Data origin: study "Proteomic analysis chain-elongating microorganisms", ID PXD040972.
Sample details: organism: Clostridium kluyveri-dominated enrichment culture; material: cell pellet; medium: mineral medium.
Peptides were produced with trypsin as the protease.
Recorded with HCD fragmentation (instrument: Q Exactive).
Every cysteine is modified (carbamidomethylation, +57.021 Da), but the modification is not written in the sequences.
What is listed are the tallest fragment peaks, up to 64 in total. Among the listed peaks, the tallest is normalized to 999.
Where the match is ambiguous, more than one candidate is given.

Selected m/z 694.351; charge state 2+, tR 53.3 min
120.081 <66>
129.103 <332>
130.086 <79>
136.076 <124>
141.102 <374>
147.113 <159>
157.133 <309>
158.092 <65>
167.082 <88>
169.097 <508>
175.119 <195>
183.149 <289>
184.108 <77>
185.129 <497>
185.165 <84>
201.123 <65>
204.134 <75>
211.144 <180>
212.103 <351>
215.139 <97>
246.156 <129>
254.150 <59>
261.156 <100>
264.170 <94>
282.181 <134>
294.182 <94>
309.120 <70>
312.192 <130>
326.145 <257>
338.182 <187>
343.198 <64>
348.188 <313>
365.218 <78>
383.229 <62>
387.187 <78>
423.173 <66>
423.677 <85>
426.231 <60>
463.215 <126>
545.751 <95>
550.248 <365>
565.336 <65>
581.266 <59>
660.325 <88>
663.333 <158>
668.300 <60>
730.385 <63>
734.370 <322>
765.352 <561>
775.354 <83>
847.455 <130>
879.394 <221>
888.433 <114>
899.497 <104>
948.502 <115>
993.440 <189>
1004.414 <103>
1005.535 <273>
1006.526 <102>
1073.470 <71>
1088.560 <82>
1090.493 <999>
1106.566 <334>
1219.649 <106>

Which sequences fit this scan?
1. IAIPNNPSNEYR | 99%

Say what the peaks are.
- imm. Y, 136.076
- a2, 157.133
- y1-NH3, 158.092
- y1, 175.119
- b2, 185.129
- internal-AIP, 282.181
- internal-PNN, 326.145
- y2, 338.182
- y9^2, 545.751
- y4, 581.266
- y5, 668.300
- y6, 765.352
- y7, 879.394
- y8, 993.440
- y9-NH3, 1073.470
- y9, 1090.493

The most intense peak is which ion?
That peak, m/z 1090.493, is y9: the last 9 residues (PNNPSNEYR), charge 1+.

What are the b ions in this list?
b2.

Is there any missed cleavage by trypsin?
No.

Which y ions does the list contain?
y1, y2, y4, y5, y6, y7, y8 and y9.